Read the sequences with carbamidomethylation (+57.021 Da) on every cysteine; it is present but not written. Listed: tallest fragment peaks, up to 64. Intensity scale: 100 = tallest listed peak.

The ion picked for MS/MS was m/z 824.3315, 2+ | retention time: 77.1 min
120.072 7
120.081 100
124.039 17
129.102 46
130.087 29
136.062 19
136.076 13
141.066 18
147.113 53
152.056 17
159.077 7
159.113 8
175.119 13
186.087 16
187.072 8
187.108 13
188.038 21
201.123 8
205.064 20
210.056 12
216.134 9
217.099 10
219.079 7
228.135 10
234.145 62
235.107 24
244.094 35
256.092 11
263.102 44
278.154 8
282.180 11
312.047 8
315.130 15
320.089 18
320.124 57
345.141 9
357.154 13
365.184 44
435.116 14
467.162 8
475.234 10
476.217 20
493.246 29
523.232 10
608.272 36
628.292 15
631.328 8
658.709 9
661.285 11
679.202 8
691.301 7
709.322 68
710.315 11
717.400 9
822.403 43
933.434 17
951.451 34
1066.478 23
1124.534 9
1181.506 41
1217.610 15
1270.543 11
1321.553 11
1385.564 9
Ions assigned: 120.08 is Imm-F, 129.10 is y1-H2O, 130.09 is y1-NH3, 147.11 is y1, 205.06 is int GM(ox), 216.13 is y2-H2O, 219.08 is int MS, 234.15 is y2, 235.11 is a2, 244.09 is int DQ, 263.10 is b2, 320.09 is int DGM(ox), 320.12 is b3, 345.14 is int TDQ, 365.18 is y3, 435.12 is int DGM(ox)D, 467.16 is b4, 475.23 is y4-H2O, 476.22 is y4-NH3, 493.25 is y4, 608.27 is y5, 679.20 is b6-H2O, 691.30 is y6-H2O, 709.32 is y6, 822.40 is y7, 933.43 is y8-H2O, 951.45 is y8, 1066.48 is y9, 1181.51 is y10, 1321.55 is y12-CH4SO, 1385.56 is y12
Top candidate: FDGM(ox)DDELTDQMSK, probability 0.99
PTMs: oxidation on M4; Molecular formula: C66H102N16O29S2; Monoisotopic mass: 1646.6440 Da; Matched intensity: 70%; Bond coverage: 12 of 13; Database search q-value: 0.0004; Observed mass: 1646.648 Da; Stretches of unproven order: F1-D2

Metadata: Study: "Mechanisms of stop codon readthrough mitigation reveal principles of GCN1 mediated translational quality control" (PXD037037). Species in the dataset: Caenorhabditis elegans and Homo sapiens. Protease for the digest: trypsin. These are HCD spectra acquired on Q Exactive HF.